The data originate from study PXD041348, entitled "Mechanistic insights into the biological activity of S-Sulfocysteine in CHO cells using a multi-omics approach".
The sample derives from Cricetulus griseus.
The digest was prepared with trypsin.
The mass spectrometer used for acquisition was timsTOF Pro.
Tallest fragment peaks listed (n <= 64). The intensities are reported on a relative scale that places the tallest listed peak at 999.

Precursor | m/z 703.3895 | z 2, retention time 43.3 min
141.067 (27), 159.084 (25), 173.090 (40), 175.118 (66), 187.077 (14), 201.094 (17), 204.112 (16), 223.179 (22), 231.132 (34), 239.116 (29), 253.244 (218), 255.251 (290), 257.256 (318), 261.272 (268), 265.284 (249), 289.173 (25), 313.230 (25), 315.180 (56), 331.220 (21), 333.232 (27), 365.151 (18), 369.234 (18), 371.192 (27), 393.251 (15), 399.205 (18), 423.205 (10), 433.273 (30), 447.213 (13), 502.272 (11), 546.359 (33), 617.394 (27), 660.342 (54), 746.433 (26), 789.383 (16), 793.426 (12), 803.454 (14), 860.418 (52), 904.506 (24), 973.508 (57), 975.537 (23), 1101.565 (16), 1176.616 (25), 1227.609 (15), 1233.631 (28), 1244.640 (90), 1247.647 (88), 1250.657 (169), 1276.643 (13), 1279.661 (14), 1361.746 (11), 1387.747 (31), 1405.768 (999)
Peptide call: (+304.21)-QLAEGTAQQR
Confidence: 90%
PTMs: a TMTpro tag on the N-terminus
Mass error: -0.1 ppm
Precursor neutral mass: 1404.764 Da
Stretches of unproven order: none
Peak annotations: 175.118: y1, 502.272: y4, 660.342: y6, 789.383: y7, 860.418: y8, 973.508: y9, 433.273: b1, 546.359: b2, 617.394: b3, 746.433: b4, 803.454: b5, 904.506: b6, 975.537: b7, 1405.768: prec